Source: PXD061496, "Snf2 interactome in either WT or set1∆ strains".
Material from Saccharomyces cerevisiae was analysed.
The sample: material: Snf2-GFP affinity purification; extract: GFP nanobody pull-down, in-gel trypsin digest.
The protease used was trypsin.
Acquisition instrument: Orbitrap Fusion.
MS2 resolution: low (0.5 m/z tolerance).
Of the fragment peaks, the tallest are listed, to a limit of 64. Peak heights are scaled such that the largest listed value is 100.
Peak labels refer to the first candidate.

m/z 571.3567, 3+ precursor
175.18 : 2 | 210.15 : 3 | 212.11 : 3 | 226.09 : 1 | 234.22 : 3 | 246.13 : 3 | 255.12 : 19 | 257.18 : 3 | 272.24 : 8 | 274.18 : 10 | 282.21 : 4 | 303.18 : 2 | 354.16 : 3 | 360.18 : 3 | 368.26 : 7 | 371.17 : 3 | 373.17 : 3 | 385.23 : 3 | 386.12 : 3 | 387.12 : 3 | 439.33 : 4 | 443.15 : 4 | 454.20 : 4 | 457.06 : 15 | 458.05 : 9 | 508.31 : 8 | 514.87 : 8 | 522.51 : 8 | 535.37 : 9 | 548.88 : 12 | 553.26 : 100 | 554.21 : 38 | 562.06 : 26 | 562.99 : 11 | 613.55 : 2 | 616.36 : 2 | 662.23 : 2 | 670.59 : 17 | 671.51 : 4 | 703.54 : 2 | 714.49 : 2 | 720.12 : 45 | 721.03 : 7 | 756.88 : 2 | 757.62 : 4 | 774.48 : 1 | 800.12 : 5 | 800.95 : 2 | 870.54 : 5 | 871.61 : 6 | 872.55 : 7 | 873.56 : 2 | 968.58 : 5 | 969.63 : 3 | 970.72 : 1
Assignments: 387.12 y3, 871.61 y9, 670.59 y13++, 371.17 b3, 548.88 b10++, 354.16 b3-NH3, 255.12 b4-H2O++
Peptide: LQERLAKLSGGVAVIR via the M+2 peak (prob. 0.35)